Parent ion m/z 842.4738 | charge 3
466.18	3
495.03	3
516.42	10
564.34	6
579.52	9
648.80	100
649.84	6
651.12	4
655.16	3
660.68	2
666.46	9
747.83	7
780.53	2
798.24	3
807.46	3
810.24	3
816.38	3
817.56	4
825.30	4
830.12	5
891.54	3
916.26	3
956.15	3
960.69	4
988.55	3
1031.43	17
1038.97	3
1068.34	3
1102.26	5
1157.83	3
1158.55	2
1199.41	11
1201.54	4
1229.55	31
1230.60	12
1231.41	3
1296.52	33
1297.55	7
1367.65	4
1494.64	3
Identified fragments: 1031.43 [y9+] | 516.42 [y9++] | 1102.26 [y10+ +A] | 1199.41 [y11+ +P] | 1296.52 [y12+ +P] | 648.80 [y12++] | 1367.65 [y13+ +A] | 466.18 [b4+] | 579.52 [b5+ +L] | 666.46 [b6+ +S] | 891.54 [b8+ +PK] | 988.55 [b9+ +P] | 495.03 [b9++] | 1158.55 [b11+ +AV] | 1229.55 [b12+ +A] | 1494.64 [b15+ +PPA] | 747.83 [b15++] | 916.26 [y8-H2O+] | 1230.60 [b12+ M+1] | 1297.55 [y12+ M+1]
Best match: RIPVLSPKPAVAPPAPPSSSQLC[+57.0215]R
Certainty: 90%
Mods: carbamidomethylation on C23; Mass error: +1.9 ppm; Backbone bonds with an ion: 10 of 23; Protein match: Zinc finger CCCH domain-containing protein 14 (ZC3H14, Q6PJT7)

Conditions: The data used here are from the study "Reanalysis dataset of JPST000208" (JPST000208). This one is from Homo sapiens. Conditions of this sample: material: cultured cells; health: colorectal cancer; mixed cell lines: SW480 (non-metastatic) and SW620 (metastatic). Proteolysis was carried out with trypsin. Spectra were acquired on LTQ Orbitrap Velos. Expect fragment mass errors of up to 0.5 m/z.